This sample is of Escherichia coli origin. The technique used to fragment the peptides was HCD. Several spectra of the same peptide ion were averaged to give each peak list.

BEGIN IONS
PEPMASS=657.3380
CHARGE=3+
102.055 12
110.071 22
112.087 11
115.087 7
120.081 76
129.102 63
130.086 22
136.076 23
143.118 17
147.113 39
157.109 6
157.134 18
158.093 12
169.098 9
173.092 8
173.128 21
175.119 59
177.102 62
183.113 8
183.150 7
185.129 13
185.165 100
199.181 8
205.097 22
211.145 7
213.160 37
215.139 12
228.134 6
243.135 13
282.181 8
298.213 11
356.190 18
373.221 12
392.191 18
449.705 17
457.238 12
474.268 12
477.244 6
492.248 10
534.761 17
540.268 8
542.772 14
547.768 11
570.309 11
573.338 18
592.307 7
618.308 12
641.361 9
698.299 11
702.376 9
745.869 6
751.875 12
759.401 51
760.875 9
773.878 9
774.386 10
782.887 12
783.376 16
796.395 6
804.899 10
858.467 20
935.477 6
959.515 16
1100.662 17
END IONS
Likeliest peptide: GFIGIDGISLTVGEVTPTR, carrying a potassium ion in place of a proton (+37.956 Da) at an undetermined site
Certainty: high, 99%
Peak labels: 175.119 (y1), 373.221 (y3), 474.268 (y4), 573.338 (y5), 702.376 (y6), 759.401 (y7), 858.467 (y8), 959.515 (y9), 205.097 (b2), 698.299 (b7), 157.109 (y1-H2O), 158.093 (y1-NH3), 356.190 (y3-NH3), 457.238 (y4-NH3), 177.102 (a2), 102.055 (imm E), 112.087 (imm R-NH3), 120.081 (imm F)